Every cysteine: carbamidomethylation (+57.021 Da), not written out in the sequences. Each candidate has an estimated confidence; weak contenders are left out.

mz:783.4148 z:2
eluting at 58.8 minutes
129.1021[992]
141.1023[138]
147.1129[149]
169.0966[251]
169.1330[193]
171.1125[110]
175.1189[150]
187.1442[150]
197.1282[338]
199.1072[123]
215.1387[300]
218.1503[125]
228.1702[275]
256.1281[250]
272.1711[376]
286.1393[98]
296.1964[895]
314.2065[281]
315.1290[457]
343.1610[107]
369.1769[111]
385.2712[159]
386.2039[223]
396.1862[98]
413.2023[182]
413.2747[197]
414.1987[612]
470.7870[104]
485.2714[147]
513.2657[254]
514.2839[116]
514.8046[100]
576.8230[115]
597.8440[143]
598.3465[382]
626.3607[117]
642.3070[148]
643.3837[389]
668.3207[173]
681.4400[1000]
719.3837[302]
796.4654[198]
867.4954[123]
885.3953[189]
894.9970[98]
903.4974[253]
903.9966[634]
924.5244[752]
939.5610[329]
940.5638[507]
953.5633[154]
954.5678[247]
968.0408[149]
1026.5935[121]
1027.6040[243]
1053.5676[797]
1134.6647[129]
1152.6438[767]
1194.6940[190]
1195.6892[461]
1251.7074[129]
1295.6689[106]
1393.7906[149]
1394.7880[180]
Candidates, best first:
* AGGEVVEGADPAKLPR - 99%
Precursor error: -3.7 ppm
Bond coverage: 10 of 15
Fragment ions: 175.1189 (y1); 272.1711 (y2); 681.4400 (y6); 796.4654 (y7); 867.4954 (y8); 924.5244 (y9); 1053.5676 (y10); 1152.6438 (y11); 576.8230 (y11^2); 1251.7074 (y12); 626.3607 (y12^2); 719.3837 (y14^2); 315.1290 (b4); 414.1987 (b5); 513.2657 (b6); 642.3070 (b7); 885.3953 (b10); 396.1862 (b5-H2O); 386.2039 (a5); 485.2714 (a6); 286.1393 (GEV internal); 343.1610 (GGEV internal)

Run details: Proteins were cut into peptides with trypsin. Acquisition: HCD on Orbitrap Exploris 480.